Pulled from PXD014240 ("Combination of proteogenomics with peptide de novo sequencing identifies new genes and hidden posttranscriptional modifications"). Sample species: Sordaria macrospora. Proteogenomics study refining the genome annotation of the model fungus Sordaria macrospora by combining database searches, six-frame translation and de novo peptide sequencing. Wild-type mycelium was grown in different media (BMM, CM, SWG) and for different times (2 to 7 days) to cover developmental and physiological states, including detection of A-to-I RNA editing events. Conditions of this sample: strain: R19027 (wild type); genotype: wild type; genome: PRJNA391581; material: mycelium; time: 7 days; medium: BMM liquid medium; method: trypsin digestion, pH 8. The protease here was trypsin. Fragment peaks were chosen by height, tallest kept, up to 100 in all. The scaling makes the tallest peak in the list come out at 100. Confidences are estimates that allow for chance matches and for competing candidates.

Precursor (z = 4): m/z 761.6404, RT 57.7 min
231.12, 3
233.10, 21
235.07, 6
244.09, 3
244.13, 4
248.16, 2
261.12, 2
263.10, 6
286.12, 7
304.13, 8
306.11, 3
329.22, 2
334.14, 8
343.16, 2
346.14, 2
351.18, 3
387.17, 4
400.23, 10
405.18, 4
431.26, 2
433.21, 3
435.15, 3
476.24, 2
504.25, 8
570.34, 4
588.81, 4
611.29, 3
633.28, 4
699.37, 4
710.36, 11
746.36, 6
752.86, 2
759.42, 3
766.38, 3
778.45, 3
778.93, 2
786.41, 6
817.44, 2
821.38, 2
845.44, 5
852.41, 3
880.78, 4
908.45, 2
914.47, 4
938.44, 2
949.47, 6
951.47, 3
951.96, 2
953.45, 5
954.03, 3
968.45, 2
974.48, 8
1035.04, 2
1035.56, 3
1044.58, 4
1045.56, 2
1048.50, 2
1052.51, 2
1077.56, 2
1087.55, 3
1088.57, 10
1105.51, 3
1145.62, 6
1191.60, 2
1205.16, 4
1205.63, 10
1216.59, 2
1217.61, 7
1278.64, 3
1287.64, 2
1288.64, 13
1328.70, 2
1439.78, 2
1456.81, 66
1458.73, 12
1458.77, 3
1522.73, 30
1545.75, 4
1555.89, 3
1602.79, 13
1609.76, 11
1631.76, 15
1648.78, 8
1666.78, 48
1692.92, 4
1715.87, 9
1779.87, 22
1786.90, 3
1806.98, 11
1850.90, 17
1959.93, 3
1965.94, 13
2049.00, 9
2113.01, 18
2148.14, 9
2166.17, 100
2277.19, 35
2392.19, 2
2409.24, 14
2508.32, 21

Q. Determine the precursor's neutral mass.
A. With 1.00728 as the proton mass, (m/z − 1.00728) × 4 = 3042.532 Da.

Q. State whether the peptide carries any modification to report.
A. No.

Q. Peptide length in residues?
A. Length: 28 residues.

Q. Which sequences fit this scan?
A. TMATMVDQPYVNHVPTLTGGIGRENLTK
Certainty: firm, 99%

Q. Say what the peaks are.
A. y2 at 248.16, y7 at 817.44, y10 at 1044.58, y11 at 1145.62, y14 at 1456.81, y15 at 1555.89, y15^2+ at 778.45, y16 at 1692.92, y17 at 1806.98, y19^2+ at 1035.04, y20 at 2166.17, y22 at 2409.24, y23 at 2508.32, b2 at 233.10, b3 at 304.13, b4 at 405.18, y7-18^2+ at 400.23, y14-17 at 1439.78, y20-18 at 2148.14, y21-17 at 2277.19, y22-17 at 2392.19, b3-18 at 286.12, b4-18 at 387.17, b15-18 at 1666.78, b20-18^2+ at 1048.50, internal MV at 231.12, internal DQ at 244.09, internal PY at 261.12, internal VDQ at 343.16, internal MVD at 346.14, internal VNH at 351.18, internal PYVNH at 611.29, internal PYVNHV at 710.36

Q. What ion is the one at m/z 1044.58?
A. The peak at m/z 1044.58 is the ion y10, which here means the last 10 residues (GGIGRENLTK), charge 1+.